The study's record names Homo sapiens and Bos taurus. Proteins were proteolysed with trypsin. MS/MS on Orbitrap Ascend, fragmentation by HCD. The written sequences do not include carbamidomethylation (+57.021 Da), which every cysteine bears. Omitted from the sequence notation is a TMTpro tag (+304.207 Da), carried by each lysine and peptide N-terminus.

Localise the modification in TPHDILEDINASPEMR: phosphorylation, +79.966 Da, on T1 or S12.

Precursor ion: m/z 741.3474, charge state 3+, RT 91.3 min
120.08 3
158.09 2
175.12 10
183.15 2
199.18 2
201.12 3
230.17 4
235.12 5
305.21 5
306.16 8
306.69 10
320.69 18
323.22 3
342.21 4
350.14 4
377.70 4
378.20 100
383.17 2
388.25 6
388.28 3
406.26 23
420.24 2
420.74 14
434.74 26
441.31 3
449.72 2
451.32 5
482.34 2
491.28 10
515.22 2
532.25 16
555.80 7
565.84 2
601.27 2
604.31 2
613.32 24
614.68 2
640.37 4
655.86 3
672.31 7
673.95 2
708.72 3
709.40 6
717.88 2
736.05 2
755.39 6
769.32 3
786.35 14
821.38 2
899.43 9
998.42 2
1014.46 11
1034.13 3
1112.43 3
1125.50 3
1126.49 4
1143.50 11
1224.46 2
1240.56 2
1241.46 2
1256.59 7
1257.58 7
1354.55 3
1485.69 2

With the modification on S12 there is a fit to b(4)^2 at 378.20, b(5)^2 at 434.74 and b(8)^2 at 613.32; with it on T1 there is not. The modification is placed on S12, which gives TPHDILEDINAS(ph)PEMR.

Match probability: 99%
Peak assignments: y(1) at 175.12, y(2) at 306.16, y(4) at 532.25, y(9) at 1112.43, y(11) at 1354.55, b(1) at 406.26, b(3) at 640.37, b(3)^2 at 320.69, b(4) at 755.39, b(4)^2 at 378.20, b(5)^2 at 434.74, b(6)^2 at 491.28, b(7)^2 at 555.80, b(8)^2 at 613.32, y(1)-NH3 at 158.09, y(4)-NH3 at 515.22, y(5)-H3PO4 at 601.27, y(6)-H3PO4 at 672.31, y(7)-H3PO4 at 786.35, y(8)-H3PO4 at 899.43, y(9)-H3PO4 at 1014.46, y(10)-H3PO4 at 1143.50, y(11)-H3PO4 at 1256.59, b(8)-H2O^2 at 604.31, b(10)-H2O^2 at 717.88, internal-PH at 235.12, internal-PHD at 350.14, whole tag at 305.21